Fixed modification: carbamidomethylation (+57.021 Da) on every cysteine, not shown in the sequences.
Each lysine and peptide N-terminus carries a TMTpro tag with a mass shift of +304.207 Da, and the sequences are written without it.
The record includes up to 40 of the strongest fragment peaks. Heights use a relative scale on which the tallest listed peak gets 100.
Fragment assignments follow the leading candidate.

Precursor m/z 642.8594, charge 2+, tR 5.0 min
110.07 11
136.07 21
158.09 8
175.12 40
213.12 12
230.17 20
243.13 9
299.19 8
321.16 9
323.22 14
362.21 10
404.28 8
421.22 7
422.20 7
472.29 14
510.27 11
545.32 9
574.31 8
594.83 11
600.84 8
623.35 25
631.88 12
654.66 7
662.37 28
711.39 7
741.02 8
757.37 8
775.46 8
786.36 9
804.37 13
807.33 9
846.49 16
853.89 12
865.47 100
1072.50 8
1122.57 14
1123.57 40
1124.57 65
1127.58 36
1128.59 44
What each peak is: 175.12 y1; 623.35 y5; 865.47 y7; 662.37 b3; 846.49 b5; 158.09 y1-NH3; 321.16 y2-NH3; 421.22 y3-H2O; 422.20 y3-NH3; 136.07 Imm-Y
Peptide call: DIEIATYR
Probability correct: 70%
Not ruled out: DLEIATYR (25%)

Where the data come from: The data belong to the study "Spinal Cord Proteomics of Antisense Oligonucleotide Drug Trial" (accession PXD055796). In terms of species, the sample is from Homo sapiens. Conditions of this sample: run type: fraction series; material: spinal cord tissue; extract: high-pH reversed-phase peptide fraction; fraction: 49. Protein digestion was performed with trypsin. Spectra were recorded on Orbitrap Astral using HCD fragmentation.